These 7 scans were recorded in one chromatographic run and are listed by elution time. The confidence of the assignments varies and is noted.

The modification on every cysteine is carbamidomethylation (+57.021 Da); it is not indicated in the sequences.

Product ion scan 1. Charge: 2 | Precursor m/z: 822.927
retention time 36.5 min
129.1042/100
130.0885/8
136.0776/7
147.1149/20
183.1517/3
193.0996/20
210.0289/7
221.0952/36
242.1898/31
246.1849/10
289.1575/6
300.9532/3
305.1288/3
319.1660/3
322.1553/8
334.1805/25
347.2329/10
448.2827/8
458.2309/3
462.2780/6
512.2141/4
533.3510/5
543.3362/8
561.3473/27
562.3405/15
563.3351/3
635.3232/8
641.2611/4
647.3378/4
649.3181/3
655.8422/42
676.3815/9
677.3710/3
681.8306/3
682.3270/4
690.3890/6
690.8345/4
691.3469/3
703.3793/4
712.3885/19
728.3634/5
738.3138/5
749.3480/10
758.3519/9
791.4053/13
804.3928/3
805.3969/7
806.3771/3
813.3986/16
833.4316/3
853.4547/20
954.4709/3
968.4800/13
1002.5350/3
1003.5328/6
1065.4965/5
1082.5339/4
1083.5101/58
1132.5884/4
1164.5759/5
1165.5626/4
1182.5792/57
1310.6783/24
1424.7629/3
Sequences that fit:
#1 GYIKVDDYQNTTVK at M+1 99%
Residues whose order the peaks leave open: G1-Y2
Annotated peaks:
129.1042,y1-H2O
130.0885,y1-NH3
136.0776,immonium Y
147.1149,y1
193.0996,a2
221.0952,b2
242.1898,internal-IK
246.1849,y2
334.1805,b3
347.2329,y3
448.2827,y4
458.2309,internal-KVDD
462.2780,b4
533.3510,a5
543.3362,b5-H2O
561.3473,b5
649.3181,b11^2
655.8422,y11^2
676.3815,b6
690.3890,y6
690.8345,b12-H2O^2
703.3793,y12-H2O^2
712.3885,y12^2
791.4053,b7
853.4547,y7
954.4709,b8
968.4800,y8
1065.4965,b9-NH3
1082.5339,b9
1083.5101,y9
1164.5759,y10-H2O
1165.5626,y10-NH3
1182.5792,y10
1310.6783,y11

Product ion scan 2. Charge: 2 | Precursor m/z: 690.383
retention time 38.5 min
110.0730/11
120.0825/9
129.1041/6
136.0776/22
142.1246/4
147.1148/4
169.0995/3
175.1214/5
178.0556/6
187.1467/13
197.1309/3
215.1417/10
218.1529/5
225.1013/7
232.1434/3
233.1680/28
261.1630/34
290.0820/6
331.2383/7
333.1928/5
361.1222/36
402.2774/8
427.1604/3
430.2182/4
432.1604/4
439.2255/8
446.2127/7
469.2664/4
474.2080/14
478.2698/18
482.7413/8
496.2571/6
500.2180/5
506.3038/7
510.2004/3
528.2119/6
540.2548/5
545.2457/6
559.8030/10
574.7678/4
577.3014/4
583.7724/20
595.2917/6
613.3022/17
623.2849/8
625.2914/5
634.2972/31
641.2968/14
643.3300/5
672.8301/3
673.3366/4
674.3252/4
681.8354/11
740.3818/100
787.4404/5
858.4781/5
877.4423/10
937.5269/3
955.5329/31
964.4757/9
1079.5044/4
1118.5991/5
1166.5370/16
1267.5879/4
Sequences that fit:
#1 FLYPATTSHTLK at M+1 85%
Residues whose order the peaks leave open: F1-L2, T6-L11
Annotated peaks:
110.0730,immonium H
120.0825,immonium F
129.1041,y1-H2O
136.0776,immonium Y
147.1148,y1
233.1680,a2
261.1630,b2
469.2664,y9-H2O^2
478.2698,y9^2
559.8030,y10^2
595.2917,internal-PATTSH
787.4404,y7
858.4781,y8
937.5269,y9-H2O
955.5329,y9
1118.5991,y10

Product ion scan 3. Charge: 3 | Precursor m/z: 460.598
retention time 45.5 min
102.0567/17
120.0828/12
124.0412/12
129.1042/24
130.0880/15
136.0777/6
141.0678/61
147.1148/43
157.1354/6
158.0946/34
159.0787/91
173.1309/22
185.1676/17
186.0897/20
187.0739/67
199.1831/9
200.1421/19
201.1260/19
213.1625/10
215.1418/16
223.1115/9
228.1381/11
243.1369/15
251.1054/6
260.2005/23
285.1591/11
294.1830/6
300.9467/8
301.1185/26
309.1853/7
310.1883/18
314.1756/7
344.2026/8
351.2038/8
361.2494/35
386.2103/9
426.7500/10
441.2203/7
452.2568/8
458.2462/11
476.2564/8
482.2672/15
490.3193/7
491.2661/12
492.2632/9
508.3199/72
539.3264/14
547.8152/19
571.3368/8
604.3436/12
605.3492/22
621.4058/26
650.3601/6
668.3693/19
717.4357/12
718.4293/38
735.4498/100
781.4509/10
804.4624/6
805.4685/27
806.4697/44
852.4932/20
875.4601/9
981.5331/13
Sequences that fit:
#1 NAVLEAIETYKK at M+1 99%
Residues whose order the peaks leave open: N1-A2, T9-K11
Annotated peaks:
102.0567,immonium E
129.1042,y1-H2O
130.0880,y1-NH3
136.0777,immonium Y
147.1148,y1
158.0946,a2
186.0897,b2
285.1591,b3
314.1756,internal-LEA
426.7500,y7^2
482.2672,y8-H2O^2
539.3264,y4
547.8152,y9^2
650.3601,y5-H2O
668.3693,y5
781.4509,y6
852.4932,y7
981.5331,y8

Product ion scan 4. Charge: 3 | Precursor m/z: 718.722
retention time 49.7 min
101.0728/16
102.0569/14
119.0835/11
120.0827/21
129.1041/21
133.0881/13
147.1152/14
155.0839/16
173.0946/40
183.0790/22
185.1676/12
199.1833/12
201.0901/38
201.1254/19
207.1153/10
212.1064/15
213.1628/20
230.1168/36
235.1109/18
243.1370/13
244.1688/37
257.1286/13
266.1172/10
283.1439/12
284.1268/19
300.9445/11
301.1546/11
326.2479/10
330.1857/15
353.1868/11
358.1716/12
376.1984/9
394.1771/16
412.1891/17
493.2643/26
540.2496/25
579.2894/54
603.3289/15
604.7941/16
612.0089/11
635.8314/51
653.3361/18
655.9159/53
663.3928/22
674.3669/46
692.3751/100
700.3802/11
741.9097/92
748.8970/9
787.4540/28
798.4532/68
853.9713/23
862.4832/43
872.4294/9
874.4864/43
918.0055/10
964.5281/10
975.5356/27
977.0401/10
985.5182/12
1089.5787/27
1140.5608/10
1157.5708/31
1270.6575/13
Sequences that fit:
#1 EATQQLVLIGDLGDRGENPK at M+1 99%
Residues whose order the peaks leave open: E1-A2, T3-Q4, G10-D11, G13-D14, R15-N18
Annotated peaks:
101.0728,immonium Q
102.0569,a1
129.1041,y1-H2O
147.1152,y1
173.0946,a2
183.0790,b2-H2O
185.1676,internal-LV-CO
201.0901,b2
212.1064,internal-NP
213.1628,internal-LV
230.1168,internal-TQ
244.1688,y2
257.1286,internal-QQ
283.1439,internal-ATQ-H2O
284.1268,b3-H2O
301.1546,internal-ATQ
326.2479,internal-LVL
412.1891,b4-H2O
493.2643,y9^2
540.2496,b5-H2O
579.2894,y11^2
635.8314,y12^2
653.3361,b6-H2O
692.3751,y13^2
700.3802,y6
741.9097,y14^2
798.4532,y15^2
853.9713,y16-NH3^2
862.4832,y16^2
872.4294,y8
918.0055,y17-NH3^2
977.0401,y18^2
985.5182,y9
1157.5708,y11
1270.6575,y12

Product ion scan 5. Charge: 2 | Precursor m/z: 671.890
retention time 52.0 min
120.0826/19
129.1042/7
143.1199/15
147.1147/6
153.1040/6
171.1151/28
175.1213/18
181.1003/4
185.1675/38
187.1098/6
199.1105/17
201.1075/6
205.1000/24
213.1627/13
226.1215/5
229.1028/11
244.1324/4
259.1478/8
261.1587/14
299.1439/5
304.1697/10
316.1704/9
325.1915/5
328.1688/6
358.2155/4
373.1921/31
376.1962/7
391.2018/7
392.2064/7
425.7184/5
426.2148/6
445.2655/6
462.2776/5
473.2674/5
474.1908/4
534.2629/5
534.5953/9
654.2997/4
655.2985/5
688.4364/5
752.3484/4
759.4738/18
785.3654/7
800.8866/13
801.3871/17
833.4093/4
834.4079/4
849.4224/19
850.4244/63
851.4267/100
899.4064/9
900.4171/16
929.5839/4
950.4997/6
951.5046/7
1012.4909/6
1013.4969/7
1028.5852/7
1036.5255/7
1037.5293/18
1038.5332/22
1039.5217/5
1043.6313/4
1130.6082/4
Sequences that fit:
#1 GIENGIAN(deam)SILIK 65%
Annotated peaks:
129.1042,y1-H2O
143.1199,a2
147.1147,y1
153.1040,b2-H2O
171.1151,b2
688.4364,y6
759.4738,y7
929.5839,y9
1043.6313,y10

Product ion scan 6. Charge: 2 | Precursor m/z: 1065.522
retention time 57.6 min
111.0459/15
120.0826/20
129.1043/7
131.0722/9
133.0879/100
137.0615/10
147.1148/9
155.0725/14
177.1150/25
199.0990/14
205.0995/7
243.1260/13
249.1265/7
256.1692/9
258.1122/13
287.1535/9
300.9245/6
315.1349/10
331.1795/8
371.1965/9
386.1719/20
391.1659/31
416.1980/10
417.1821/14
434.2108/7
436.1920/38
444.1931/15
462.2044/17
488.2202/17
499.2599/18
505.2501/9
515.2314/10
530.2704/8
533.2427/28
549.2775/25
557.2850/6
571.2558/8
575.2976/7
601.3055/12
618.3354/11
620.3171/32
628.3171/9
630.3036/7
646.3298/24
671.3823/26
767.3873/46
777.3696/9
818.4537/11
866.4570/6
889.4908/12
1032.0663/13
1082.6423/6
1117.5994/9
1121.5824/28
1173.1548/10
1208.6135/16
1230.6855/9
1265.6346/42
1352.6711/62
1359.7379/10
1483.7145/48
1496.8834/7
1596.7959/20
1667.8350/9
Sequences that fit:
#1 FGADAALMSGSGPTVFALCEK at M+1 99%
Residues whose order the peaks leave open: F1-G2, A3-D4, G12-T14, C19-E20
Annotated peaks:
120.0826,immonium F
129.1043,y1-H2O
147.1148,y1
205.0995,b2
256.1692,internal-AAL
258.1122,internal-ADA
315.1349,internal-GADA
371.1965,internal-DAAL
391.1659,b4
434.2108,a5
436.1920,y3
444.1931,b5-H2O
462.2044,b5
505.2501,a6
515.2314,b6-H2O
533.2427,b6
549.2775,y4
618.3354,a7
620.3171,y5
628.3171,b7-H2O
646.3298,b7
767.3873,y6
777.3696,b8
866.4570,y7
1121.5824,y10
1208.6135,y11
1265.6346,y12
1352.6711,y13
1483.7145,y14
1596.7959,y15
1667.8350,y16

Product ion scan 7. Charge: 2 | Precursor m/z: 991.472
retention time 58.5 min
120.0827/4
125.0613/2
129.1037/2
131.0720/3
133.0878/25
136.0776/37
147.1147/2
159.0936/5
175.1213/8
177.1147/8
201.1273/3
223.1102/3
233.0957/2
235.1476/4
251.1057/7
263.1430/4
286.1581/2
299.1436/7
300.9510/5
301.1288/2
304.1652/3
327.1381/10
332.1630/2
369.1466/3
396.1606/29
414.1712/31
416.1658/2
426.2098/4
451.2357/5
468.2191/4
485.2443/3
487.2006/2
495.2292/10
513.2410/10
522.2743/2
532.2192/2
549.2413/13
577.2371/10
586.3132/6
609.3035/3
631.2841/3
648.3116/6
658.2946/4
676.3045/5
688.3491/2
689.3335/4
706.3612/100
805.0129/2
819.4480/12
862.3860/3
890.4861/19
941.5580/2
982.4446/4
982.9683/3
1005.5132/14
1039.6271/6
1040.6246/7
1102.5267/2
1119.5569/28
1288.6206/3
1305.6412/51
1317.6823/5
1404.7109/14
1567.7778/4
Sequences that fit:
#1 YSYYVWNDAIPSAFER at M+1 99%
Residues whose order the peaks leave open: Y1-S2
Annotated peaks:
120.0827,immonium F
136.0776,immonium Y
159.0936,immonium W
175.1213,y1
223.1102,a2
233.0957,b2-H2O
235.1476,internal-YV-CO
251.1057,b2
263.1430,internal-YV
286.1581,y2-H2O
299.1436,internal-YY-CO
304.1652,y2
327.1381,internal-YY
396.1606,b3-H2O
414.1712,b3
426.2098,internal-YYV
451.2357,y3
487.2006,internal-WNDA
513.2410,internal-SYYV
522.2743,y4
549.2413,a4
577.2371,b4
609.3035,y5
648.3116,a5
658.2946,b5-H2O
676.3045,b5
688.3491,y6-H2O
689.3335,y6-NH3
706.3612,y6
819.4480,y7
862.3860,b6
890.4861,y8
1005.5132,y9
1102.5267,y10-NH3
1119.5569,y10
1288.6206,y11-NH3
1305.6412,y11
1404.7109,y12
1567.7778,y13

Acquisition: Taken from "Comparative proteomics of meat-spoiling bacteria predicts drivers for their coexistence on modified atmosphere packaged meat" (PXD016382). Conditions of this sample: material: bacterial cells; medium: meat simulation medium; time: exponential growth phase. The enzyme used for digestion was trypsin. The instrument in this experiment was Q Exactive HF-X; ions were fragmented by HCD.